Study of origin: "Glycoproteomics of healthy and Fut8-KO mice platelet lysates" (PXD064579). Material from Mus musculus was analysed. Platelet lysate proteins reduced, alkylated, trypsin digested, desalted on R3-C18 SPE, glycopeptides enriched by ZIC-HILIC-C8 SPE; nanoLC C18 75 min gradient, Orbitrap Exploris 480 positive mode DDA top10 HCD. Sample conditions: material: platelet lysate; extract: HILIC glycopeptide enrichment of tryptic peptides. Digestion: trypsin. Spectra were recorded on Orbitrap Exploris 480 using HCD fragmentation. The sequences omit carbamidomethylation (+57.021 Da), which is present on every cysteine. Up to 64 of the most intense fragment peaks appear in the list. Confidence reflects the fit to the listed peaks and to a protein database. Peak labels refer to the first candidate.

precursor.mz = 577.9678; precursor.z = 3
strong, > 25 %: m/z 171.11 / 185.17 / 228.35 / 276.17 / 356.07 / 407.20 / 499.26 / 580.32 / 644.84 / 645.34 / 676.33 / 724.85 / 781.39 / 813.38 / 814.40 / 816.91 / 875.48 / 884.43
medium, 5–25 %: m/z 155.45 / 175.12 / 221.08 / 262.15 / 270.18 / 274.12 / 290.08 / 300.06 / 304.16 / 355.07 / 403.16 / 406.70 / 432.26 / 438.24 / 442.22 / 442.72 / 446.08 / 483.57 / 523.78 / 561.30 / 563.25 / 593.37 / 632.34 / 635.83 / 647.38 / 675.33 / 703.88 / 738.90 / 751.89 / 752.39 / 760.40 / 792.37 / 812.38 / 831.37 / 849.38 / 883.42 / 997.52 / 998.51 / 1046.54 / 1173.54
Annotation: 175.12 -> y1+ +R, 276.17 -> y2+ +T, 647.38 -> y5+ +KKD, 875.48 -> y7+ +PM, 438.24 -> y7++, 1046.54 -> y9+ +GN, 523.78 -> y9++, 580.32 -> y10++ +L, 644.84 -> y11++ +E, 724.85 -> y12++ +C, 483.57 -> y12+++, 781.39 -> y13++ +L, 816.91 -> y14++ +A, 171.11 -> b2+ +VA, 760.40 -> y6-H2O+, 635.83 -> y11-H2O++, 274.12 -> int. LC, 290.08 -> int. CE, 403.16 -> int. LCE, 645.34 -> y11++ 13C
Best hit: VALCELGNPMKKDTR, very strong
Formula: C72H126N22O23S2
Mass error: +0.5 ppm
Backbone bonds with an ion: 10 of 14
Order taken from the database: G7-N8, P9-M10, K11-D13
Likely co-fragmented peptide: PKHEFSVDMTCEGCAEAVSR, 4+, precursor 578.25. Ions: 262.15 -> y2+, 432.26 -> y4+, 561.30 -> y5+, 632.34 -> y6+, 792.37 -> y7+, 849.38 -> y8+